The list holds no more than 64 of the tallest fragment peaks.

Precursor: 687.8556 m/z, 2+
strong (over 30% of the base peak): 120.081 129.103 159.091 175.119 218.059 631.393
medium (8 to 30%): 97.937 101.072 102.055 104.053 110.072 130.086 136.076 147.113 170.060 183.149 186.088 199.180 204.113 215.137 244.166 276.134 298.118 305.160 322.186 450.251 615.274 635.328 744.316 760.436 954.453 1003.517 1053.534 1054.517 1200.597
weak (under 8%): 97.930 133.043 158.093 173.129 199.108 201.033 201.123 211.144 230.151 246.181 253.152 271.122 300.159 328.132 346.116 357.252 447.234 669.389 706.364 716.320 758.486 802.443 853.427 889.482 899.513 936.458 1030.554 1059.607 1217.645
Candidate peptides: {"C(+39.99)AIMREPLVFR": 0.70, "something unlisted": 0.30}
Peaks accounted for:
immonium F	120.081
y1	175.119
y5	631.393
immonium M	104.053
b8	954.453
y6	760.436
internal PL-28	183.149
y2-17	305.160
b6	744.316
b10	1200.597
y2	322.186
b5	615.274
immonium E	102.055
b3	328.132
y1-17	158.093
y8-17	1030.554
internal PL	211.144
y7-17	899.513
a6	716.320

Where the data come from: The sample comes from Nematostella vectensis. Proteins were proteolysed with trypsin. Mass spectrometer: Q Exactive. Fragmentation method: HCD.